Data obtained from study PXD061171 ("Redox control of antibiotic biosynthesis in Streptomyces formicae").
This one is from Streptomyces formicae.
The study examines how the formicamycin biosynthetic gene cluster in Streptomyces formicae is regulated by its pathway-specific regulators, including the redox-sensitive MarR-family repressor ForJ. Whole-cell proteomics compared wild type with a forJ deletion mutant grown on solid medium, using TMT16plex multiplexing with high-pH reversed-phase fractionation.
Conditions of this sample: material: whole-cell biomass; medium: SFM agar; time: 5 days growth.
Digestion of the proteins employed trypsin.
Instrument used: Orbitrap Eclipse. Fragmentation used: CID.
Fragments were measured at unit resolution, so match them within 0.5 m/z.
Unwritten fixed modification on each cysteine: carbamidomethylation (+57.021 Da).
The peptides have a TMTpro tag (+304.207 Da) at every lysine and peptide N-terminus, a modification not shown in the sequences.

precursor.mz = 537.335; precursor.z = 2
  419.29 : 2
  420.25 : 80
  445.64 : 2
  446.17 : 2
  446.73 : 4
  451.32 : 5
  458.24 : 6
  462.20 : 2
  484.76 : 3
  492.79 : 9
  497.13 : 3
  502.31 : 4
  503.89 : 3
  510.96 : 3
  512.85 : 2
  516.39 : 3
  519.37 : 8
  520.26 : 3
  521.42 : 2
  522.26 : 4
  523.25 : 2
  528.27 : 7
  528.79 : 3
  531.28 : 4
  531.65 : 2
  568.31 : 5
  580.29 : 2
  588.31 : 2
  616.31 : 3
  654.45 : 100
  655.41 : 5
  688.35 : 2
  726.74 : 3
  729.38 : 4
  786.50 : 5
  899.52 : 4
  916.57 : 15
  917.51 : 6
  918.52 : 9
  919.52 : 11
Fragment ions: 458.24 [y4] | 654.45 [y6] | 420.25 [b1] | 616.31 [b3] | 729.38 [b4] | 786.50 [b5] | 899.52 [b6] | 588.31 [a3] | 655.41 [y6 isotope]
Best hit: DPVLGIR
Confidence: 0.90
Formula: C42[13C]7H85N11[15N]2O13
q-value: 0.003
Source protein: Glutathione S-transferase domain protein (KY5_7804c, A0A291QMN9)
Taxon: Streptomyces formicae
Neutral mass: 1072.655 Da
Order not shown by the fragments: P2-V3